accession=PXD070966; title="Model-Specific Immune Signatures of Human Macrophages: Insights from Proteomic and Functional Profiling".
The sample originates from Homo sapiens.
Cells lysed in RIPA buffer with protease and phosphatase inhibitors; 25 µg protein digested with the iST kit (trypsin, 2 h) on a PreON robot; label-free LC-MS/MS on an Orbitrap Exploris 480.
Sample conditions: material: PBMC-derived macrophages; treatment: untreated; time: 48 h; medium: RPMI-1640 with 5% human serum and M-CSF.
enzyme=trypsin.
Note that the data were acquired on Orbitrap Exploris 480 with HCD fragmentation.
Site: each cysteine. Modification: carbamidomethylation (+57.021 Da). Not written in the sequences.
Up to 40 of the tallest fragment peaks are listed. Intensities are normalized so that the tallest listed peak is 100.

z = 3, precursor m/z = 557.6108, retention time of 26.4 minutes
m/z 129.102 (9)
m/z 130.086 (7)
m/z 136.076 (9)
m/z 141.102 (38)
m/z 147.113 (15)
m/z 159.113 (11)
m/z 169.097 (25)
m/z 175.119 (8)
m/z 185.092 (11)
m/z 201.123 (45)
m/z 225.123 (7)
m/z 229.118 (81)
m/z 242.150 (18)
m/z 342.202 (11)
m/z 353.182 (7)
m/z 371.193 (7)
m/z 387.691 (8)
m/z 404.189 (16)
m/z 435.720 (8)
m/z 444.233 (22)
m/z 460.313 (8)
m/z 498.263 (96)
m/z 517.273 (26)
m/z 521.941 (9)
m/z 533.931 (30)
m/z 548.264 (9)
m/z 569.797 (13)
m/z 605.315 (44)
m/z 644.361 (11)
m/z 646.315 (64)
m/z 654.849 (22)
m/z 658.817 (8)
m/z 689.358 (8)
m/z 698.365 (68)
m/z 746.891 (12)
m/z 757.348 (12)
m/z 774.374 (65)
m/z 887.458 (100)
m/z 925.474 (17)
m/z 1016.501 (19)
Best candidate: APSVANVGSH[+15.9949]CDLSLK
Assignment confidence: 0.20
Next best: AP[+15.9949]SVANVGSHCDLSLK (0.15)
Measured neutral mass: 1669.811 Da
Peak annotations for the first candidate: 129.102 [y1-H2O], 130.086 [y1-NH3], 141.102 [a2], 147.113 [y1], 169.097 [b2], 460.313 [y4], 533.931 [y15^3], 658.817 [y12^2]